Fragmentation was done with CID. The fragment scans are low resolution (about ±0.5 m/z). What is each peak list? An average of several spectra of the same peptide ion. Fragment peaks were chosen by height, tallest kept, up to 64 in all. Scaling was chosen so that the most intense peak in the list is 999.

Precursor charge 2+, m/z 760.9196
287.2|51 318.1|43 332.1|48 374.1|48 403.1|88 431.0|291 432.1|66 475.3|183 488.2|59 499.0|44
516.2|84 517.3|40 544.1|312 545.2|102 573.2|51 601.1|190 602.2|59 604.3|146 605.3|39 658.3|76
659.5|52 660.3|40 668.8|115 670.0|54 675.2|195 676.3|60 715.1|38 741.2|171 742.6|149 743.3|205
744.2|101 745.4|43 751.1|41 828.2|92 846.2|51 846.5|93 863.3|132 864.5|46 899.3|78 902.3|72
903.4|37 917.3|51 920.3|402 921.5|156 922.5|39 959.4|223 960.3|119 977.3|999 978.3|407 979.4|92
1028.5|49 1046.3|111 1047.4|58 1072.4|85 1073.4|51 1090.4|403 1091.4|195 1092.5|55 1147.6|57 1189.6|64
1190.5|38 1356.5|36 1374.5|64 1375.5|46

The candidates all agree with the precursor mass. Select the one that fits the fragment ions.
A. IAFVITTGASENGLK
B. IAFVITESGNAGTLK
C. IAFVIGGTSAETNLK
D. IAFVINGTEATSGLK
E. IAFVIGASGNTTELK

C.

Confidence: firm, 99%
Assigned peaks: b3 (332.1), y3 (374.1), a4 (403.1), b4 (431.0), y4 (475.3), a5 (516.2), b5 (544.1), b5 isotope (545.2), a6 (573.2), b6 (601.1), b6 isotope (602.2), y5 (604.3), y5 isotope (605.3), y13^2+ (668.8), y6 (675.2), y6 isotope (676.3), b8-18 (741.2), b9-18 (828.2), b9 (846.5), y8 (863.3), b10-18 (899.3), y9-18 (902.3), b10 (917.3), y9 (920.3), y10-18 (959.4), y10-18 isotope (960.3), y10 (977.3), y10 isotope (978.3), b11-18 (1028.5), b11 (1046.3), b11 isotope (1047.4), y11-18 (1072.4), y11 (1090.4), y11 isotope (1091.4), b12 (1147.6), y12 (1189.6), y12 isotope (1190.5), b14-18 (1356.5), b14 (1374.5), b14 isotope (1375.5)